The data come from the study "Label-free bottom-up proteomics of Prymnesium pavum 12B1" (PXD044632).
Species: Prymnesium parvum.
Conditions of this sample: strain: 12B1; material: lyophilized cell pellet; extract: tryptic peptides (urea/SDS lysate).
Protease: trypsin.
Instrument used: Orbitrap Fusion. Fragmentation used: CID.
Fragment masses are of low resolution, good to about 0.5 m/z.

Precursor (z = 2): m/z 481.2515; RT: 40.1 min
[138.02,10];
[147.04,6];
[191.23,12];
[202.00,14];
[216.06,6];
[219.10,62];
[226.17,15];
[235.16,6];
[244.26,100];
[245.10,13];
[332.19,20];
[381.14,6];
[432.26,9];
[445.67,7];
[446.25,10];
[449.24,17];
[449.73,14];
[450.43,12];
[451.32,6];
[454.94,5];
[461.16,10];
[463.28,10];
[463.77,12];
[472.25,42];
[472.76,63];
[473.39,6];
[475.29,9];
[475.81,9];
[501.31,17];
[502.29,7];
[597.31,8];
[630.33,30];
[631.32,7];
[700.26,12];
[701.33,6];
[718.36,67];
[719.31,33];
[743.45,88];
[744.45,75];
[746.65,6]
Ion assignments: y1 at 147.04 | a2 at 191.23 | b2 at 219.10 | y2-H2O at 226.17 | y2 at 244.26 | b3 at 332.19 | y8^2+ at 445.67 | b4 at 461.16 | precursor-H2O^2+ at 472.25 | y5 at 501.31 | y5 isotope at 502.29 | y6 at 630.33 | y6 isotope at 631.32 | b7-H2O at 700.26 | b7 at 718.36 | b7 isotope at 719.31 | y7 at 743.45
Putative IDs:
- AM(ox)LESGIPK (very high, 99%)
Calculated mass: 960.4950 Da; Mass error: -6.8 ppm; Matched intensity: 62%; Backbone bonds with an ion: 6 of 8; Protein match: Nucleoside-diphosphate kinase (AB1Y20_009877, A0AB34K7T1); Protein positions: 154-162; Species: Prymnesium parvum; Observed mass: 960.488 Da; Residues whose order the peaks leave open: S5-I7